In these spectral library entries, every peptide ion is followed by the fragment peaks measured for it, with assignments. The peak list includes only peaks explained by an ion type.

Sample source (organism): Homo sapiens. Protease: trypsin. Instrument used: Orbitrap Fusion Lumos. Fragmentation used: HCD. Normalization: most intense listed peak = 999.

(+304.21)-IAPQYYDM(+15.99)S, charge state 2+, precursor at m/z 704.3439
- 136.076 : 782 [Y immonium]
- 189.087 : 120 [y2-CH4SO]
- 235.074 : 93 [y2-H2O]
- 253.085 : 224 [y2]
- 304.114 : 104 [y3-CH4SO]
- 305.214 : 88 [intact tag]
- 350.101 : 89 [y3-H2O]
- 368.112 : 124 [y3]
- 390.303 : 131 [a1]
- 418.299 : 603 [b1]
- 489.336 : 999 [b2]
- 686.452 : 82 [a4]
- 714.447 : 626 [b4]
- 849.516 : 95 [a5]
- 877.510 : 158 [b5]
ID confidence: 99%

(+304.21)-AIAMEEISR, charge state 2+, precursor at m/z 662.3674
- 158.092 : 160 [y1-NH3]
- 175.119 : 615 [y1]
- 245.124 : 291 [y2-NH3]
- 305.214 : 157 [intact tag]
- 375.235 : 503 [y3]
- 376.252 : 459 [b1]
- 489.336 : 397 [b2]
- 504.278 : 472 [y4]
- 560.373 : 544 [b3]
- 653.362 : 295 [parent-H2O 2+]
- 691.414 : 394 [b4]
- 764.361 : 134 [y6]
- 820.456 : 570 [b5]
- 835.398 : 428 [y7]
- 948.481 : 548 [y8]
- 949.498 : 999 [b6]
- 1062.584 : 154 [b7]
ID confidence: 99%

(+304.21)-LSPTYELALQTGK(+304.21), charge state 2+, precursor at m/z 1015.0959
- 305.215 : 382 [intact tag]
- 418.300 : 999 [b1]
- 451.321 : 420 [y1]
- 505.332 : 714 [b2]
- 508.343 : 414 [y2]
- 609.391 : 621 [y3]
- 737.450 : 503 [y4]
- 921.573 : 431 [y6]
- 995.540 : 458 [b6]
- 1108.625 : 353 [b7]
- 1179.663 : 345 [b8]
- 1180.666 : 490 [b8 iso1]
ID confidence: 99%